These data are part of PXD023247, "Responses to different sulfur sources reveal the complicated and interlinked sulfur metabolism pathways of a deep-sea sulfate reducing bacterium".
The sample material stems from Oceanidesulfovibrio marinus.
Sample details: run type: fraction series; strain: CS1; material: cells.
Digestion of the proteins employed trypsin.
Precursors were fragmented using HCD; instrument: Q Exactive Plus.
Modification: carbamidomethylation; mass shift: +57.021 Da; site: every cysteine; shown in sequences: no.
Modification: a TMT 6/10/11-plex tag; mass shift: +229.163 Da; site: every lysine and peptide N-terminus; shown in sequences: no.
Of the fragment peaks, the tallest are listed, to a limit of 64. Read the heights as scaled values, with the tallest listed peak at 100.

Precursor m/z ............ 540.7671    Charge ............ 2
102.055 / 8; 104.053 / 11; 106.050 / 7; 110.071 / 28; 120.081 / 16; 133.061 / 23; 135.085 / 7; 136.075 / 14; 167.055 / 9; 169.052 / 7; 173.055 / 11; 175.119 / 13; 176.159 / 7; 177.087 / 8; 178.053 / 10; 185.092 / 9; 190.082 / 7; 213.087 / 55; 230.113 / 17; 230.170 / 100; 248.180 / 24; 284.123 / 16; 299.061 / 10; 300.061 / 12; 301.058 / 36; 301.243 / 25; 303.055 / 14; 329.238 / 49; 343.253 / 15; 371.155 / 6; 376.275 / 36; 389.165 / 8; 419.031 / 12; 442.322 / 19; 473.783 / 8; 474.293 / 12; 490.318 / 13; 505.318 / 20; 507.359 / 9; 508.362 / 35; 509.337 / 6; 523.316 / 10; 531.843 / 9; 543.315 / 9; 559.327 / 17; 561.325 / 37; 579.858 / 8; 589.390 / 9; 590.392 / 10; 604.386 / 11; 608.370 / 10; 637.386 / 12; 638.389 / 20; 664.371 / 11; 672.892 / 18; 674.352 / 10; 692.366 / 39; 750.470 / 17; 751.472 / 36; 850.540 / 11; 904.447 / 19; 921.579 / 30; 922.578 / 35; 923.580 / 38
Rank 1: IMSMPDAS
Estimated confidence: firm, 99%
Calculated monoisotopic mass: 1079.5194 Da
Precursor error: +0.2 ppm
Matched intensity: 25%
Source protein: Copper-translocating P-type ATPase (DQK91_18385, A0A6M4XHI9)
Protein positions: 642-649
Organism: Oceanidesulfovibrio marinus
Peak assignments: imm(M) (104.053), y1+ (106.050), y2+ (177.087), tag ion (230.170), b1+ (343.253), y4-H2O+ (371.155), y4+ (389.165), b2+ (474.293), b3-H2O+ (543.315), b3+ (561.325), a4+ (664.371), b4-H2O+ (674.352), b4+ (692.366), b6+ (904.447)